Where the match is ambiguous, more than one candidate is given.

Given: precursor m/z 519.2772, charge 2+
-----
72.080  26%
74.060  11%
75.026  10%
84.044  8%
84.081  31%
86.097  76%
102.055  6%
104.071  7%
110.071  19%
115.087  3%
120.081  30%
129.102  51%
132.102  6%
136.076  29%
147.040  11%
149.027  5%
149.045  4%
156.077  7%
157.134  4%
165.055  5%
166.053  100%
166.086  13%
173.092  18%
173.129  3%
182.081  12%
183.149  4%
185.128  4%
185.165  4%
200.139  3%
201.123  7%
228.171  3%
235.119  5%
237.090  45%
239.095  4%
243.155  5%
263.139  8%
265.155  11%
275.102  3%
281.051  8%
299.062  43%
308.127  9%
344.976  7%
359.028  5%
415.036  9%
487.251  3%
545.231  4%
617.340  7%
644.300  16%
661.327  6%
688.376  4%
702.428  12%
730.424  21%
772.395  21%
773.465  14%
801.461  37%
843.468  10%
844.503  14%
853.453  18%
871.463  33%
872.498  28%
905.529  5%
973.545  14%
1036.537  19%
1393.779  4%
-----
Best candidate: LAREFLAAM[Oxidation]
Confidence: 0.99
Mods: oxidation on M9; Formula: C46H76N12O13S; Monoisotopic mass: 1036.5376 Da; Share of listed intensity explained: 44%; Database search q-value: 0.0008; From protein: Peptidyl-prolyl cis-trans isomerase FKBP8 (FKBP8, Q14318); Position in protein: 72-80; Protein's organism: Homo sapiens; Order not fixed by the main ion series: L1-A2, R3-F5
Peak annotations: 84.044 (immonium E-H2O), 86.097 (immonium L/I), 102.055 (immonium E), 120.081 (immonium F), 157.134 (a2), 166.053 (y1), 173.092 (y2-CH4SO), 185.128 (b2), 237.090 (y2), 308.127 (y3), 617.340 (b5), 702.428 (a6), 730.424 (b6), 773.465 (a7), 801.461 (b7), 844.503 (a8), 872.498 (b8)

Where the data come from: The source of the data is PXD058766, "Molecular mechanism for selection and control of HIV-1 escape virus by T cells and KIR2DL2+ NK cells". Species listed for the study: Homo sapiens and Human immunodeficiency virus 1. The sample: strain: CD4.221-C*12:02; material: B lymphoblastoid cells; treatment: HIV-1 NL4-3 PolV472A infection; genotype: virus Pol V472A mutant; time: 3 days post infection; extract: HLA class I peptides (W6/32 immunoprecipitation); fraction: odd fraction pool. Protease treatment was omitted before the peptides were measured. Data were collected on Q Exactive HF.